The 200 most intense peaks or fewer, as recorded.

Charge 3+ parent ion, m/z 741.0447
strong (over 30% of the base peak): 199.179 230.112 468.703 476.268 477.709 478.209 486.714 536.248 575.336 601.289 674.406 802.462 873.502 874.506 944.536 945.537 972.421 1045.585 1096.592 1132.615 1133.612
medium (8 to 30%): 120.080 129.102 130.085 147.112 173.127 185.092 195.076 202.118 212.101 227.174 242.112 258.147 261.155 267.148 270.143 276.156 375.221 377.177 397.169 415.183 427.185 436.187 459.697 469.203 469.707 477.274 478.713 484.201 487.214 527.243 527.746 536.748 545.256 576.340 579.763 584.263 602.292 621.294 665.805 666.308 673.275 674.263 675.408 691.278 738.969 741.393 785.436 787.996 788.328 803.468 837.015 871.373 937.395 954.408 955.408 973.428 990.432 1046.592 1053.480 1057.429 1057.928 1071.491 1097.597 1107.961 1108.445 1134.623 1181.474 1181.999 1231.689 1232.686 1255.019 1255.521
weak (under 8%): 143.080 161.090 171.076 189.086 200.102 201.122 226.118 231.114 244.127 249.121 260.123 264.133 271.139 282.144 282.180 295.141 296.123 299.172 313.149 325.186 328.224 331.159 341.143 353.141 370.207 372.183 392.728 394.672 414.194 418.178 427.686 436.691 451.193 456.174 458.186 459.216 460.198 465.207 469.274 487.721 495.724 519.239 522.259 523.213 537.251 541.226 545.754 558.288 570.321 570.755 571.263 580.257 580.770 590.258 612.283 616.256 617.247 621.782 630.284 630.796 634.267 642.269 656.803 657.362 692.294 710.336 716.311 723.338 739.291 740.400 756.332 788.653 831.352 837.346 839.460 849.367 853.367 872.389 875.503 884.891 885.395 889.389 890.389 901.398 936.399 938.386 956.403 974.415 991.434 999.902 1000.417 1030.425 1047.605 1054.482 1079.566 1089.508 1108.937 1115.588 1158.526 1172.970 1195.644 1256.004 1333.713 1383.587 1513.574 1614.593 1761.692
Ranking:
* QTTTSN(+0.98)GPTTVSTAAQVVTVEK 95%
Modified residues: deamidation on N6 | Share of listed intensity explained: 45% | Backbone bonds with an ion: 19 of 21 | From protein: Guanyl-specific ribonuclease pgl-3 (pgl-3, G5EBV6) | Location: 459-480 | Measured neutral mass: 2220.112 Da | Order taken from the database: Q1-T2, T4-S5
Identified fragments: [(129.102, "y1-H2O"), (130.085, "y1-NH3"), (143.080, "internal-AA"), (147.112, "y1"), (161.090, "internal-TS-CO"), (171.076, "internal-TS-H2O"), (173.127, "internal-TV-CO"), (189.086, "internal-TS"), (200.102, "internal-AQ"), (201.122, "internal-TV"), (202.118, "a2"), (212.101, "b2-H2O"), (226.118, "internal-TAA-H2O"), (230.112, "b2"), (231.114, "b2 iso1"), (242.112, "internal-STA-H2O"), (244.127, "internal-TAA"), (258.147, "y2-H2O"), (260.123, "internal-STA"), (271.139, "internal-AAQ"), (276.156, "y2"), (299.172, "internal-AQV"), (313.149, "b3-H2O"), (331.159, "b3"), (370.207, "internal-AAQV"), (372.183, "internal-TAAQ"), (375.221, "y3"), (392.728, "y7-H2O++"), (414.194, "b4-H2O"), (415.183, "b4-NH3"), (476.268, "y4"), (477.274, "y4 iso1"), (519.239, "b5"), (575.336, "y5"), (576.340, "y5 iso1"), (616.256, "b6-H2O"), (634.267, "b6"), (673.275, "b7-H2O"), (674.263, "b7-NH3"), (674.406, "y6"), (675.408, "y6 iso1"), (691.278, "b7"), (785.436, "y7-NH3"), (788.328, "b8"), (802.462, "y7"), (803.468, "y7 iso1"), (871.373, "b9-H2O"), (873.502, "y8"), (874.506, "y8 iso1"), (875.503, "y8 iso2"), (889.389, "b9"), (890.389, "b9 iso1"), (944.536, "y9"), (945.537, "y9 iso1"), (972.421, "b10-H2O"), (973.428, "b10-H2O iso1"), (990.432, "b10"), (991.434, "b10 iso1"), (1045.585, "y10"), (1046.592, "y10 iso1"), (1047.605, "y10 iso2"), (1071.491, "b11-H2O"), (1089.508, "b11"), (1115.588, "y11-NH3"), (1132.615, "y11"), (1133.612, "y11 iso1"), (1134.623, "y11 iso2"), (1158.526, "b12-H2O"), (1231.689, "y12"), (1232.686, "y12 iso1")]

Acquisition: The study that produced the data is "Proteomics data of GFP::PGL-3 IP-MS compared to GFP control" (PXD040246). The sample material stems from Caenorhabditis elegans. Experimental condition: material: embryos; treatment: heat stress (26 °C); extract: GFP-Trap immunoprecipitation. Digestion: trypsin. Instrument = Orbitrap Exploris 480; fragmentation = HCD.